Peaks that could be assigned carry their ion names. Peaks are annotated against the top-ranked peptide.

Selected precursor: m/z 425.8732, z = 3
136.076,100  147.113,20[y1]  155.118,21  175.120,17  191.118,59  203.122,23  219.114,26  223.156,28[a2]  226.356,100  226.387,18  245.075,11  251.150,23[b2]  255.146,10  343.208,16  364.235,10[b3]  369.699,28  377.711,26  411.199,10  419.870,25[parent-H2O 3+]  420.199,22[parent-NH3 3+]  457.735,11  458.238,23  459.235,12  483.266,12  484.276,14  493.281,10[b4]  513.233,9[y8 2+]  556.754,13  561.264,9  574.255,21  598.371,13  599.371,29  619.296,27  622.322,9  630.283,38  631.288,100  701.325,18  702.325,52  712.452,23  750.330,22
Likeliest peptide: IHLETM(ox)C(cam)EVK (fairly high)
Modifications: oxidation on M6 and carbamidomethylation on C7
Elemental formula: C53H90N14O18S2
Calculated monoisotopic mass: 1274.5999 Da
Precursor error: -1.7 ppm
Source protein: Pyridine nucleotide-disulfide oxidoreductase domain-containing protein 1 (PYROXD1, Q8WU10)
Residues: 255-264
Protein's organism: Homo sapiens
Neutral mass: 1274.598 Da

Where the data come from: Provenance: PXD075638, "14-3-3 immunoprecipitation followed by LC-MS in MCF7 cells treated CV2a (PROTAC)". Sample origin: Homo sapiens. Protein digestion was performed with trypsin. How were the spectra acquired? On Orbitrap Exploris 480, using HCD.